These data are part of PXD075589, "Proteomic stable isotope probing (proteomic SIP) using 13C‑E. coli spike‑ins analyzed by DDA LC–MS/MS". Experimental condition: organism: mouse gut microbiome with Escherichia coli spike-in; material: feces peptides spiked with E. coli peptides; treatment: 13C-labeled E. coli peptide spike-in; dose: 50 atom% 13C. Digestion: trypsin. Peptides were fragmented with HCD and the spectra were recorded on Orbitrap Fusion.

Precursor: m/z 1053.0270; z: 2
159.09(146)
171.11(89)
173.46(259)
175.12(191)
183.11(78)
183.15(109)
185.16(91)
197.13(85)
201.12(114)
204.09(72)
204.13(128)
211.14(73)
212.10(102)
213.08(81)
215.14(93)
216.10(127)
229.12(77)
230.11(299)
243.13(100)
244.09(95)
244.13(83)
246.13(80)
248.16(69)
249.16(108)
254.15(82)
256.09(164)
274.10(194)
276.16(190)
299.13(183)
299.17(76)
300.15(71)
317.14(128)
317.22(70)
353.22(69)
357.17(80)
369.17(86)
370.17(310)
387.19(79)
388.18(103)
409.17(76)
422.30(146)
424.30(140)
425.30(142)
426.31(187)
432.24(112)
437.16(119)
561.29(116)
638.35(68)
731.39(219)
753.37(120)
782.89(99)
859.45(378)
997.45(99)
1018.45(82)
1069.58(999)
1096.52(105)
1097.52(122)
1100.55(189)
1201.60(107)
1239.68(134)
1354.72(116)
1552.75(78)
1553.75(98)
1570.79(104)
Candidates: {"TQSAFSEDGLPIGAGLEDLGK": "99%"}
Mods: none
Chemical formula: C91H145N23O34
Theoretical neutral mass: 2104.0324 Da
Mass error: +3.3 ppm
Bonds covered: 13 of 20
Observed mass: 2104.039 Da
Fragment assignments:
159.09(146) = n/a
171.11(89) = int GL
173.46(259) = n/a
175.12(191) = n/a
183.11(78) = n/a
183.15(109) = int LP-CO
185.16(91) = n/a
197.13(85) = n/a
201.12(114) = int DL-CO
204.09(72) = n/a
204.13(128) = y2
211.14(73) = int LP
212.10(102) = b2-H2O
213.08(81) = b2-NH3
215.14(93) = int LE-CO
216.10(127) = int QS
229.12(77) = int DL
230.11(299) = b2
243.13(100) = int LE
244.09(95) = n/a
244.13(83) = n/a
246.13(80) = n/a
248.16(69) = n/a
249.16(108) = n/a
254.15(82) = n/a
256.09(164) = n/a
274.10(194) = n/a
276.16(190) = n/a
299.13(183) = b3-H2O
299.17(76) = int IGAG
300.15(71) = int GLE
317.14(128) = b3
317.22(70) = y3
353.22(69) = n/a
357.17(80) = n/a
369.17(86) = n/a
370.17(310) = b4-H2O
387.19(79) = n/a
388.18(103) = b4
409.17(76) = n/a
422.30(146) = n/a
424.30(140) = n/a
425.30(142) = n/a
426.31(187) = n/a
432.24(112) = y4
437.16(119) = n/a
561.29(116) = y5
638.35(68) = n/a
731.39(219) = y7
753.37(120) = n/a
782.89(99) = n/a
859.45(378) = y9
997.45(99) = n/a
1018.45(82) = b10-H2O
1069.58(999) = y11
1096.52(105) = n/a
1097.52(122) = n/a
1100.55(189) = n/a
1201.60(107) = n/a
1239.68(134) = y13
1354.72(116) = y14
1552.75(78) = n/a
1553.75(98) = y16-NH3
1570.79(104) = y16